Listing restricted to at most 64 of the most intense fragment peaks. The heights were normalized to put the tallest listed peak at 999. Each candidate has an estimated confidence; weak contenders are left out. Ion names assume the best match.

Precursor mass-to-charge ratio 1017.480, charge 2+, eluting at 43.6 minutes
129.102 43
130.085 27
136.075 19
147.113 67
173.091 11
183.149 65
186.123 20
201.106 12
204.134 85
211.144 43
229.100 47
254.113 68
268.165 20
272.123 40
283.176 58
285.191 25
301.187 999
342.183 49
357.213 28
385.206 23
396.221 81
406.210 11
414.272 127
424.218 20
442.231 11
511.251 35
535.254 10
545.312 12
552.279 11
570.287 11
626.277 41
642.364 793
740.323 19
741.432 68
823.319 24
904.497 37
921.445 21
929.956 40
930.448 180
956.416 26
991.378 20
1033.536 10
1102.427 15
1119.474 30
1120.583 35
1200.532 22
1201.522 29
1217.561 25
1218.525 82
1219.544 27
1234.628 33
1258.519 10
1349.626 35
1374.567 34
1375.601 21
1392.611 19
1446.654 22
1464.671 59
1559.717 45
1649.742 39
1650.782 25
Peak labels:
| m/z | ion |
|---|---|
| 147.11 | y1 |
| 204.13 | y2 |
| 301.19 | y3 |
| 414.27 | y4 |
| 545.31 | y5 |
| 642.36 | y6 |
| 741.43 | y7 |
| 904.50 | y8 |
| 1033.54 | y9 |
| 1120.58 | y10 |
| 1234.63 | y11 |
| 1349.63 | y12 |
| 1464.67 | y13 |
| 1649.74 | y15 |
| 930.45 | y17++ |
| 272.12 | b3 |
| 385.21 | b4 |
| 442.23 | b5 |
| 570.29 | b6 |
| 1392.61 | b13 |
| 129.10 | y1-H2O |
| 130.09 | y1-NH3 |
| 186.12 | y2-H2O |
| 283.18 | y3-H2O |
| 1446.65 | y13-H2O |
| 921.45 | y17-H2O++ |
| 254.11 | b3-H2O |
| 424.22 | b5-H2O |
| 552.28 | b6-H2O |
| 1374.57 | b13-H2O |
| 357.21 | a4 |
| 183.15 | int. PL-CO |
| 201.11 | int. PM-CO |
| 211.14 | int. PL |
| 229.10 | int. PM |
| 268.17 | int. PLG |
| 342.18 | int. PML |
| 396.22 | int. PLGQ |
| 511.25 | int. PLGQN[+0.9840] |
| 626.28 | int. PLGQN[+0.9840]D |
| 136.08 | Imm-Y |
Candidate: SSPLGQN[+0.9840]DNSEYVPMLPGK
Confidence: very high
Mods: deamidation on N7
Monoisotopic mass: 2032.9412 Da
Explained intensity: 87%
Cleavages seen: 17 of 18
Protein's organism: Homo sapiens
Order not shown by the fragments: none

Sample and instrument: The sample analysed here came from Homo sapiens. Protease used: trypsin. Precursor fragmentation: HCD.